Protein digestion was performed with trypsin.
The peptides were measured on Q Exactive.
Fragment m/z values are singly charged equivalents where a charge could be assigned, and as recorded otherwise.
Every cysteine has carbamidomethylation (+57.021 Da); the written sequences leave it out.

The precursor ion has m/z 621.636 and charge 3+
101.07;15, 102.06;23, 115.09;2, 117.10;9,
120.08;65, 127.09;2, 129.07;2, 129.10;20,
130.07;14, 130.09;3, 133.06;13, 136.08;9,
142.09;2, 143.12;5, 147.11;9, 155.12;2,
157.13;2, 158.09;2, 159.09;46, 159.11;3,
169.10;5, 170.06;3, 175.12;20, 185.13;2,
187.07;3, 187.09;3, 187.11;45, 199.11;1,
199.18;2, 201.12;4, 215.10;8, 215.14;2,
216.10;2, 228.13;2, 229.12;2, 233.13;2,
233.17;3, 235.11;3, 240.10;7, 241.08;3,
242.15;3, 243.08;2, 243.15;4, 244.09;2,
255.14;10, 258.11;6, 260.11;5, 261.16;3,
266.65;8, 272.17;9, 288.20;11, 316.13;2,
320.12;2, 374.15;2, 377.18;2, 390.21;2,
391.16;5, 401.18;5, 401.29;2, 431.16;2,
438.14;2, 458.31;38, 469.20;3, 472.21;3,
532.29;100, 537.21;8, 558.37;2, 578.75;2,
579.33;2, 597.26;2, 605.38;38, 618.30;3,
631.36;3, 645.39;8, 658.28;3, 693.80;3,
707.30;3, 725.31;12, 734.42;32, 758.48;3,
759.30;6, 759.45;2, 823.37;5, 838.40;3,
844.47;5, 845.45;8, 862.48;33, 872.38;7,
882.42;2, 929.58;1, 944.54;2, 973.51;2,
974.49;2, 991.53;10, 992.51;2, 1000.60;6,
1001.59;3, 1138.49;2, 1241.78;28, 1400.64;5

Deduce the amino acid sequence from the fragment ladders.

The neutral mass calculated from the precursor m/z 621.636 and charge 3+ is 1861.886 Da.

From the C-terminus, the y series, with water plus one proton (19.018) as its origin:
y1 175.12: +156.10 = R
y2 288.20: +113.08 = L/I
y3 401.29: +113.09 = L/I
y4 458.31: +57.02 = G
y5 605.38: +147.07 = F
y6 734.42: +129.04 = E
y7 862.48: +128.06 = Q
y8 991.53: +129.05 = E
MH+ - last y ion: 871.36 = a stretch of undetermined residues

The b series is read from the N-terminus and starts from a proton (1.007):
b2 215.10: +214.09 = perhaps D + V (order unknown)
b3 401.18: +186.08 = W
b? 759.30: +358.12 = a stretch of undetermined residues
b? 872.38: +113.08 = L/I

What the steps support is <214.09>W<358.12>LEQEFGLLR; they leave the rest open. Each L may be isoleucine.

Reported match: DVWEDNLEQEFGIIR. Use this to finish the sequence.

214.09 Da is DV, whose residues add up to 214.095.
358.12 Da is EDN, whose residues add up to 358.112.
Whole peptide: calculated 1861.885 Da, measured 1861.886.

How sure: 0.99
Peak annotations:
101.07	Imm-Q
102.06	Imm-E
120.08	Imm-F
158.09	y1-NH3
159.09	Imm-W
175.12	y1
187.11	a2
215.10	b2
228.13	NL internal
240.10	EQ-H2O internal
258.11	EQ internal
288.20	y2
316.13	WE internal
401.18	b3
401.29	y3
431.16	WED internal
458.31	y4
472.21	EDNL internal
605.38	y5
734.42	y6
759.30	b6
844.47	y7-H2O
845.45	y7-NH3
862.48	y7
872.38	b7
973.51	y8-H2O
974.49	y8-NH3
991.53	y8